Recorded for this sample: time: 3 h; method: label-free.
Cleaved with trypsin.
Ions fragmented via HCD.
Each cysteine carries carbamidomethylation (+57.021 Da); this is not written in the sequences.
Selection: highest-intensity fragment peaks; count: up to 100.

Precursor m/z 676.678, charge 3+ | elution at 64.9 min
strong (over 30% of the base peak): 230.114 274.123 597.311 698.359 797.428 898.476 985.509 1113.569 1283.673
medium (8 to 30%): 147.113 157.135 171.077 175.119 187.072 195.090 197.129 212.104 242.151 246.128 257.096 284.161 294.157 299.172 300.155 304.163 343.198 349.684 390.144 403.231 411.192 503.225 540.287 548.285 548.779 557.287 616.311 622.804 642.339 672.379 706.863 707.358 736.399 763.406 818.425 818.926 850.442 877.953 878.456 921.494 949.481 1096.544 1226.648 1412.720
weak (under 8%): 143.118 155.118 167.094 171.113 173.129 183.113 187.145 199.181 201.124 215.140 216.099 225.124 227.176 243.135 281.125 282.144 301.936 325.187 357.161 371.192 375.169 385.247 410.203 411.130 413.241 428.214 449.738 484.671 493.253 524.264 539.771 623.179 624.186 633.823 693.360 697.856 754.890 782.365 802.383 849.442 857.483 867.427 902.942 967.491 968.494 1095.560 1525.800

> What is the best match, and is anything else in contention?
LCTQLEGLQSTVTGHVER 99%

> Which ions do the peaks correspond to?
143.118: internal GL-CO, 167.094: internal GH-CO, 171.113: internal GL, 173.129: internal TV-CO, 175.119: y1, 183.113: internal TV-H2O, 187.072: internal EG, 195.090: internal GH, 201.124: internal TV, 212.104: internal TQ-H2O, 215.140: internal LE-CO, 216.099: internal QS, 225.124: internal LE-H2O, 230.114: internal TQ, 242.151: internal QL, 243.135: internal LE, 246.128: a2, 274.123: b2, 282.144: internal LEG-H2O, 294.157: internal GHV, 299.172: internal GLQ, 300.155: internal LEG, 304.163: y2, 325.187: internal TQL-H2O, 343.198: internal TQL, 349.684: y6^2, 357.161: b3-H2O, 371.192: internal QLE, 375.169: b3, 390.144: internal CTQ, 403.231: y3, 413.241: internal LEGL, 428.214: internal QLEG, 449.738: y8^2, 493.253: y9^2, 503.225: b4, 540.287: y4, 548.285: y10-H2O^2, 548.779: y10-NH3^2, 557.287: y10^2, 597.311: y5, 616.311: b5, 633.823: y12-NH3^2, 642.339: y12^2, 697.856: y13-H2O^2, 698.359: y6, 706.863: y13^2, 754.890: y14-NH3^2, 763.406: y14^2, 797.428: y7, 802.383: b7, 818.425: y15-H2O^2, 818.926: y15-NH3^2, 877.953: y16^2, 878.456: y16^2 isotope, 898.476: y8, 967.491: y9-H2O, 985.509: y9, 1095.560: y10-H2O, 1096.544: y10-NH3, 1113.569: y10, 1226.648: y11, 1283.673: y12, 1412.720: y13, 1525.800: y14